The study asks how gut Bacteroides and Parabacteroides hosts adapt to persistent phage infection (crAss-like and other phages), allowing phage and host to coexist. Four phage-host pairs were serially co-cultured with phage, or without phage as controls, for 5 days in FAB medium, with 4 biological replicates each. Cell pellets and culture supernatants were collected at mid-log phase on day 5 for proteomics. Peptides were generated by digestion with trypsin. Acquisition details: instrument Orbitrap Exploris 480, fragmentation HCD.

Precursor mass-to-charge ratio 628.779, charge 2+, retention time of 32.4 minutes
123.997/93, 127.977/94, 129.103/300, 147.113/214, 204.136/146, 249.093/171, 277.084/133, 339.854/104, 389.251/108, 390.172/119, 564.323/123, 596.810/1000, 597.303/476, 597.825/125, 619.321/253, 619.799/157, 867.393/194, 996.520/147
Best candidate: M[+15.9949]EIDDTM[+15.9949]GKGK
Match confidence: near certain, 99%
PTMs: oxidation on M1 and oxidation on M7
Theoretical neutral mass: 1255.5424 Da
Intensity explained: 41%
Bond coverage: 5 of 10
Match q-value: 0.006
Stretches of unproven order: M1-E2, D4-M7, G8-K9
Ion assignments:
123.997/93 unknown, 127.977/94 unknown, 129.103/300 y1-H2O, 147.113/214 y1, 204.136/146 y2, 249.093/171 a2, 277.084/133 b2, 339.854/104 unknown, 389.251/108 y4, 390.172/119 b3, 564.323/123 unknown, 596.810/1000 unknown, 597.303/476 unknown, 597.825/125 unknown, 619.321/253 y6-H2O, 619.799/157 unknown, 867.393/194 y8, 996.520/147 unknown